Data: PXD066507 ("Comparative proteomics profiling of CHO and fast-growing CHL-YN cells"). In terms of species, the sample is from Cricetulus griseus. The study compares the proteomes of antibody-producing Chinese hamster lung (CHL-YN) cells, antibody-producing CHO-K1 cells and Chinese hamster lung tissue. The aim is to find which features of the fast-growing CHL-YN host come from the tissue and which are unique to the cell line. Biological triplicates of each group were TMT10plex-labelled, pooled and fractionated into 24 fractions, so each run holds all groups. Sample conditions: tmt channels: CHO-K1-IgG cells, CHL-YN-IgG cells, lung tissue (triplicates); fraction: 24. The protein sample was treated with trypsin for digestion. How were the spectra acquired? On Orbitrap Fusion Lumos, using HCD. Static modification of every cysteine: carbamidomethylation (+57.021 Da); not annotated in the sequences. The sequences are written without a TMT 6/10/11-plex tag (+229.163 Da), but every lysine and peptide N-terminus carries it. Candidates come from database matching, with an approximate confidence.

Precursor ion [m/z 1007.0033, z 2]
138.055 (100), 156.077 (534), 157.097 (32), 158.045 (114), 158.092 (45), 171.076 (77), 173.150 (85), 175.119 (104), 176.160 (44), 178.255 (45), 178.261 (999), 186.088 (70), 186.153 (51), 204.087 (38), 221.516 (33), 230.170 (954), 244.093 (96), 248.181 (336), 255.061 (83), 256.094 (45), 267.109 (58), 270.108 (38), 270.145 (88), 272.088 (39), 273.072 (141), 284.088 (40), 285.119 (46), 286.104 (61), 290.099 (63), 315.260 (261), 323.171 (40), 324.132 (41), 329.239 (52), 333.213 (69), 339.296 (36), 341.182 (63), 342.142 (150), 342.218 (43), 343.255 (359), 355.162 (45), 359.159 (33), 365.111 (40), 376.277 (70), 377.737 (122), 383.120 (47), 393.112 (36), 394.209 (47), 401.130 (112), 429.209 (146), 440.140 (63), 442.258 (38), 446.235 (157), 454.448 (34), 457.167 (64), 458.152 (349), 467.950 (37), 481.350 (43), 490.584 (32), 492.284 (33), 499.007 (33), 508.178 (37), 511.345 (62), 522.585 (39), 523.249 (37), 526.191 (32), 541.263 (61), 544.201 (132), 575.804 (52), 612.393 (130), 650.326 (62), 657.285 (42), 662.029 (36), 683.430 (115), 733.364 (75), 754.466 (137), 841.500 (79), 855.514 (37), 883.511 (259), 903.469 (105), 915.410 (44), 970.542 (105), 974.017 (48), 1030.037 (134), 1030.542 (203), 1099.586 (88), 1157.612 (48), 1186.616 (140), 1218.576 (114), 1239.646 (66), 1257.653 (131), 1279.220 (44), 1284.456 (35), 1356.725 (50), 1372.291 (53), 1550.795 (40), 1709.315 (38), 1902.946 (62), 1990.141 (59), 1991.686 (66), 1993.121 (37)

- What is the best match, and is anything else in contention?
  - LPATAAESESAVISN[Deamidated]GEH, 99%

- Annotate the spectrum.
  156.077 -> y1, 285.119 -> y2, 342.142 -> y3, 457.167 -> y4, 544.201 -> y5, 657.285 -> y6, 343.255 -> b1, 511.345 -> b3, 612.393 -> b4, 683.430 -> b5, 754.466 -> b6, 883.511 -> b7, 970.542 -> b8, 1099.586 -> b9, 1186.616 -> b10, 1257.653 -> b11, 1356.725 -> b12, 267.109 -> y2-H2O, 324.132 -> y3-H2O, 440.140 -> y4-NH3, 526.191 -> y5-H2O, 1239.646 -> b11-H2O, 315.260 -> a1, 855.514 -> a7, 270.145 -> PAT internal, 341.182 -> PATA internal, 359.159 -> AAES internal, 541.263 -> PATAAE internal, 230.170 -> cleaved tag

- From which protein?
  Hydroxymethylglutaryl-CoA synthase, cytoplasmic (HMGCS1, P13704), residues 503 to 520.

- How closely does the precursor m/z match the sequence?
  m/z (calc) = 1007.0023; error = +1.0 ppm.

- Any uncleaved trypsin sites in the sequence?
  Count: 0.